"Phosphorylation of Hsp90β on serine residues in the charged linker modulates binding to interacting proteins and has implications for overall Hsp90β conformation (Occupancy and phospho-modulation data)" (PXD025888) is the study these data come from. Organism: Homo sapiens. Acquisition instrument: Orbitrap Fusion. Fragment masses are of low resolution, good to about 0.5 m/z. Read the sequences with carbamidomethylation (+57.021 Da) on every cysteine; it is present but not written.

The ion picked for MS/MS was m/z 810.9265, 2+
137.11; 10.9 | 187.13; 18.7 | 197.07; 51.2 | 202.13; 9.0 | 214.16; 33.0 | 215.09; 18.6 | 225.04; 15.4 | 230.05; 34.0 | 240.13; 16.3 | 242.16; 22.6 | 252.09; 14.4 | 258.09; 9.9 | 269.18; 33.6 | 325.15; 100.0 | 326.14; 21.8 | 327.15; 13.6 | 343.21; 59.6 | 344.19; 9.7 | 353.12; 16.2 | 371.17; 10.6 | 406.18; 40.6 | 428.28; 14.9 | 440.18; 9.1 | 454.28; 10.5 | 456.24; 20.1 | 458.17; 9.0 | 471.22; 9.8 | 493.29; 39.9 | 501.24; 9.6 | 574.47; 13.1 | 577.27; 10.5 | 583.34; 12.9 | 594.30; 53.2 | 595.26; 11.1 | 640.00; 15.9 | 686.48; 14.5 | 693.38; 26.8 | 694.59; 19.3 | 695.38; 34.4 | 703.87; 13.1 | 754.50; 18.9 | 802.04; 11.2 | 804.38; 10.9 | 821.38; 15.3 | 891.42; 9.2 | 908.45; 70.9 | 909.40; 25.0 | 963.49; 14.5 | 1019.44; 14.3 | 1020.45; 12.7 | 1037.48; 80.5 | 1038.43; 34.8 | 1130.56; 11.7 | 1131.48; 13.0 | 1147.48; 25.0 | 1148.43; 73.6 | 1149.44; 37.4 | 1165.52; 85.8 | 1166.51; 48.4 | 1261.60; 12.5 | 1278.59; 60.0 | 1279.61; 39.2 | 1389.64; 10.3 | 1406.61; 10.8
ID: LTQIQESQVTSHNK(+8), 0.99
Calculated mass: 1619.8358 Da
Cleavages seen: 12 of 13
Protein match: RNA polymerase-associated protein RTF1 homolog (RTF1, Q92541)
Protein positions: 252-265
Taxon: Homo sapiens
Observed mass: 1619.838 Da
Order not fixed by the main ion series: N13-K14
Interpreted peaks: y1-H2O 137.11, a2 187.13, b2-H2O 197.07, b2 215.09, y2-NH3 252.09, y2 269.18, b3-H2O 325.15, b3 343.21, y3 406.18, a4 428.28, b4 456.24, y4 493.29, y5-NH3 577.27, y10 2+ 583.34, y5 594.30, y5 13C 595.26, y11 2+ 640.00, y6 693.38, b6-H2O 695.38, y12 2+ 703.87, y13 2+ 754.50, prec-H2O 2+ 802.04, y7-NH3 804.38, y7 821.38, y8-NH3 891.42, y8 908.45, y8 13C 909.40, y9-H2O 1019.44, y9 1037.48, y9 13C 1038.43, y10 1165.52, y10 13C 1166.51, y11-NH3 1261.60, y11 1278.59, y11 13C 1279.61, y12-NH3 1389.64, y12 1406.61